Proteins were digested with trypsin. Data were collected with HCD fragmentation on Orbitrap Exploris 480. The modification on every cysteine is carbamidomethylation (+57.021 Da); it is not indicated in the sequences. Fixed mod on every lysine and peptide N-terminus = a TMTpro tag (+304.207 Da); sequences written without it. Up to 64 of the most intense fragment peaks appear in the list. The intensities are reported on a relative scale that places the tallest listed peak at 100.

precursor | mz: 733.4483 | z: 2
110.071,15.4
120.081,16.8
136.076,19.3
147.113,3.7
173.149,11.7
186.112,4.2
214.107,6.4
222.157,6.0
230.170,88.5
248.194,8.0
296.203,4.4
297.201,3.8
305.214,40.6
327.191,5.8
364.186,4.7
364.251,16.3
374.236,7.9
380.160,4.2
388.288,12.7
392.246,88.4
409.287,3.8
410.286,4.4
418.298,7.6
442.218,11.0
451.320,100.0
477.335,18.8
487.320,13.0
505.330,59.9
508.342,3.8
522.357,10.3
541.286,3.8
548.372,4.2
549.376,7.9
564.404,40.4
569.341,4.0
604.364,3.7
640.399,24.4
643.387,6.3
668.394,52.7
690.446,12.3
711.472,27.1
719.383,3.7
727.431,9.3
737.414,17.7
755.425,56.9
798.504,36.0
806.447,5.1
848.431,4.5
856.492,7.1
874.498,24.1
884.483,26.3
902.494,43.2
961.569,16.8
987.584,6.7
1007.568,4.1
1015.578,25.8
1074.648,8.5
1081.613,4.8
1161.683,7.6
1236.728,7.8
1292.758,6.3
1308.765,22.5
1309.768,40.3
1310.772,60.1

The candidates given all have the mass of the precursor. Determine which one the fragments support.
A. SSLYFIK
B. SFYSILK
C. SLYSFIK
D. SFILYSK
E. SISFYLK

Option C: SLYSFIK.

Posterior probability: 99%
Labelled peaks:
| m/z | ion |
|---|---|
| 451.320 | y(1) |
| 392.246 | b(1) |
| 505.330 | b(2) |
| 755.425 | b(4) |
| 668.394 | b(3) |
| 902.494 | b(5) |
| 305.214 | whole tag |
| 564.404 | y(2) |
| 798.504 | y(4) |
| 711.472 | y(3) |
| 884.483 | b(5)-H2O |
| 1015.578 | b(6) |
| 640.399 | a(3) |
| 874.498 | a(5) |
| 136.076 | immonium Y |
| 477.335 | a(2) |
| 737.414 | b(4)-H2O |
| 120.081 | immonium F |
| 961.569 | y(5) |
| 364.251 | a(1) |
| 487.320 | b(2)-H2O |
| 727.431 | a(4) |
| 1074.648 | y(6) |
| 987.584 | a(6) |
| 364.186 | internal LYS |